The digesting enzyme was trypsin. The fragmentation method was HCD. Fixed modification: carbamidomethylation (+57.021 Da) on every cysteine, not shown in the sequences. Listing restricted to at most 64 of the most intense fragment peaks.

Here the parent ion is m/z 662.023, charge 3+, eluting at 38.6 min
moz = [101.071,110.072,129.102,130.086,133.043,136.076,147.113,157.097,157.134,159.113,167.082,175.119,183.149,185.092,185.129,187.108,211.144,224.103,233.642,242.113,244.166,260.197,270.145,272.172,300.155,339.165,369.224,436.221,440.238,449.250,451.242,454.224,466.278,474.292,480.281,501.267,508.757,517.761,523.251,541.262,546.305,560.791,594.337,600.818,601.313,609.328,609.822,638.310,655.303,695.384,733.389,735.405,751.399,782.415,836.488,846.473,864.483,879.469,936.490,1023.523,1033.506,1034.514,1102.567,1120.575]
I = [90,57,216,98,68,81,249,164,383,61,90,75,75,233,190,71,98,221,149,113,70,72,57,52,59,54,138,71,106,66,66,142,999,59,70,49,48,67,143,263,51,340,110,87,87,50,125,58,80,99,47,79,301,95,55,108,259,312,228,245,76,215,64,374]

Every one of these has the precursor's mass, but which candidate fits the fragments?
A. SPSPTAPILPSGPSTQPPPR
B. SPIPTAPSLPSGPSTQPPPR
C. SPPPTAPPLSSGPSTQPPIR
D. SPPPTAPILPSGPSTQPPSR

A
The matched b and y ions number 19 for A, 17 for B, 2 for C and 2 for D.

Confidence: 99%
Ion assignments: 466.278 = y4, 1120.575 = y11, 560.791 = y11^2, 879.469 = y8, 751.399 = b8, 541.262 = b6, 864.483 = b9, 1023.523 = y10, 185.092 = b2, 936.490 = y9, 224.103 = internal PSG-H2O, 157.097 = a2, 233.642 = y4^2, 523.251 = b6-H2O, 369.224 = y3, 242.113 = internal PSG, 594.337 = y5, 846.473 = b9-H2O, 440.238 = y8^2, 695.384 = y6, 211.144 = internal PI, 782.415 = y7, 167.082 = b2-H2O, 101.071 = immonium Q, 183.149 = internal PI-CO, 175.119 = y1, 480.281 = internal PTAPI, 449.250 = y4-NH3, 1102.567 = y11-H2O, 638.310 = b7, 270.145 = internal PTA, 836.488 = a9, 339.165 = internal PSGP, 272.172 = y2, 733.389 = b8-H2O